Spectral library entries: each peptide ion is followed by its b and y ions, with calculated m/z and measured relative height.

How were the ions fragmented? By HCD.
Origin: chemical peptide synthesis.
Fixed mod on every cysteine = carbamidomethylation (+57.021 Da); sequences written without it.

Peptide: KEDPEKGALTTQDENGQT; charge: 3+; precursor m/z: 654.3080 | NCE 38
120.066 752 y1
248.124 72 y2
258.145 124 b2
373.172 999 b3
428.214 41 b8²⁺
470.225 113 b4
484.756 72 b9²⁺
535.280 82 b10²⁺
585.804 51 b11²⁺
599.267 278 b5
649.833 62 b12²⁺
707.346 309 b13²⁺
727.362 196 b6
771.868 62 b14²⁺
784.384 62 b7
855.421 206 b8
857.400 51 b16²⁺
968.505 247 b9
1069.552 124 b10
1170.600 103 b11

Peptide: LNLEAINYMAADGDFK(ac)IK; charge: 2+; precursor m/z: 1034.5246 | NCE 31
147.113 70 y1
228.134 999 b2
260.197 80 y2
341.218 350 b3
430.302 180 y3
470.261 200 b4
541.298 400 b5
577.371 360 y4
654.382 70 b6
749.419 490 y6
864.446 260 y7
931.488 70 b8
935.483 400 y8
1006.520 450 y9
1137.561 500 y10
1300.624 400 y11
1414.667 400 y12
1527.751 200 y13
1598.788 170 y14

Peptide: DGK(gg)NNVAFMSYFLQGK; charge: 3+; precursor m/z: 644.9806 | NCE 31
147.113 40 y1
204.134 190 y2
322.143 50 b5²⁺
332.193 250 y3
371.678 100 b6²⁺
378.208 20 y6²⁺
407.196 70 b7²⁺
415.194 90 b3
421.724 10 y7²⁺
445.277 280 y4
480.730 40 b8²⁺
487.244 40 y8²⁺
529.237 70 b4
546.251 30 b9²⁺
589.767 20 b10²⁺
592.345 470 y5
643.279 210 b5
645.831 30 y11²⁺
742.348 210 b6
755.409 390 y6
813.385 430 b7
842.441 999 y7
960.453 300 b8
973.481 430 y8
1091.494 40 b9
1120.550 350 y9
1178.526 20 b10
1191.587 190 y10

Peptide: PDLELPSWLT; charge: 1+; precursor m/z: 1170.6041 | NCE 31
213.087 320 b2
326.171 410 b3
455.214 999 b4
568.298 559 b5
603.314 669 y5
665.350 100 b6
716.398 120 y6
752.383 80 b7
938.462 130 b8
1051.546 60 b9